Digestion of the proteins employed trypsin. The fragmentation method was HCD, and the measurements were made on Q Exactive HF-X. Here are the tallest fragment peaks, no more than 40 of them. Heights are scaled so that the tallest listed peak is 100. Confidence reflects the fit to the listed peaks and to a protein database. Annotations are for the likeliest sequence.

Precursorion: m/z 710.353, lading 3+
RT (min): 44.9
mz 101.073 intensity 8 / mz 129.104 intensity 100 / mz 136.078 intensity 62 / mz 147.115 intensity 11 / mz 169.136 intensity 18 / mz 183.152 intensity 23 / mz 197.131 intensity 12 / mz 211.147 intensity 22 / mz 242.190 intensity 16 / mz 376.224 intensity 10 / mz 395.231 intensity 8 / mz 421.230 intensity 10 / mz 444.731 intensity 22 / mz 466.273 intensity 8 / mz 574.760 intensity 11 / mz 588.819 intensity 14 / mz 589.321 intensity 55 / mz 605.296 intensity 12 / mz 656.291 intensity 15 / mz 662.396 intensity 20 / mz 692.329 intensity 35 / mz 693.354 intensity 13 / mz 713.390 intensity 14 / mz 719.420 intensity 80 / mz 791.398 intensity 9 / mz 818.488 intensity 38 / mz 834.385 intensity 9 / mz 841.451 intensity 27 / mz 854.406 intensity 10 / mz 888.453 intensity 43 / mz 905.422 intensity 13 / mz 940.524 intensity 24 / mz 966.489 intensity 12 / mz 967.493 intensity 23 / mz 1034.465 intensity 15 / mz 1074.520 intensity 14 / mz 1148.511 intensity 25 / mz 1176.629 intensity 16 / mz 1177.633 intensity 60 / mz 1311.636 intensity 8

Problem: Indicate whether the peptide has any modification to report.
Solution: No, there is none to report.

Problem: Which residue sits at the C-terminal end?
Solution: K = lysine.

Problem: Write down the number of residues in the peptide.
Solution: Residues: 19.

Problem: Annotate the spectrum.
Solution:
- y1, 147.115
- y3, 395.231
- y4, 466.273
- y6, 662.396
- y7, 719.420
- y8, 818.488
- b7, 834.385
- b8, 905.422
- b9, 1034.465
- b10, 1148.511
- b10^2+, 574.760
- b11^2+, 656.291
- y1-H2O, 129.104
- Q immonium, 101.073
- Y immonium, 136.078

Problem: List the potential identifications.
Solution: IDHPQQDAENYVGPVATFK - high, 90%

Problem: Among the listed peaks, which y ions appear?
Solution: y1, y3, y4, y6, y7 and y8.

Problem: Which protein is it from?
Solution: Peptidyl-prolyl cis-trans isomerase (KII88_01565, A0AB35FX28, Leuconostoc gelidum), residues 2 to 20 (other genes whose proteins hold it: 1).